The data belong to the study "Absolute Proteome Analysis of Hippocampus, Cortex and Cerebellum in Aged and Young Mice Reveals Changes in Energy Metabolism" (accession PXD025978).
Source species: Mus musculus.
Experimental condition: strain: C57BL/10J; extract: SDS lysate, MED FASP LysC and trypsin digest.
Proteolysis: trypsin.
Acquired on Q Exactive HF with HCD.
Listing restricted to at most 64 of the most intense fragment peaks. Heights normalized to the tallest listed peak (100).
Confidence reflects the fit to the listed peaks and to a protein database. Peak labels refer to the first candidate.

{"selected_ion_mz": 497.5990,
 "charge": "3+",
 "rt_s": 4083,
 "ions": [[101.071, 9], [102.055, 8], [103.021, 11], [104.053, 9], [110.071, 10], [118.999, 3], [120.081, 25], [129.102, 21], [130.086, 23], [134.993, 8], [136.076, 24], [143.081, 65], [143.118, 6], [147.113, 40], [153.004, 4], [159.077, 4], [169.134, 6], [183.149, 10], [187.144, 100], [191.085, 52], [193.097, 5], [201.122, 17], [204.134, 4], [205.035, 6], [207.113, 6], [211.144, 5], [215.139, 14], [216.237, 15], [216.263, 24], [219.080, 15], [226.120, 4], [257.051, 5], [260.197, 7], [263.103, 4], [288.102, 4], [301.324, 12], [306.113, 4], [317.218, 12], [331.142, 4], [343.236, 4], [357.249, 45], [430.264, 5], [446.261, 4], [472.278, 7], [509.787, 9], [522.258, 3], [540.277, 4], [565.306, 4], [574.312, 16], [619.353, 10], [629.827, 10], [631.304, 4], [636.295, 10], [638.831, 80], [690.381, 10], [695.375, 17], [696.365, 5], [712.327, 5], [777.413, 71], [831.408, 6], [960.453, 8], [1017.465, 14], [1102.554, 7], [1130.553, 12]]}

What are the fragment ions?
ion	m/z
immonium E	102.055
y1-18	129.102
y1-17	130.086
y1	147.113
a2	187.144
b2	215.139
y2	260.197
y3	317.218
y4	446.261
y9^2	509.787
y10-18^2	565.306
y10^2	574.312
y11-18^2	629.827
y11^2	638.831
y12^2	695.375
b7	831.408

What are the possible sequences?
- TLEECRVTLEGLK [near certain]

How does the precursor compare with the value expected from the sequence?
theoretical_mz=497.6010; error=-3.9 ppm.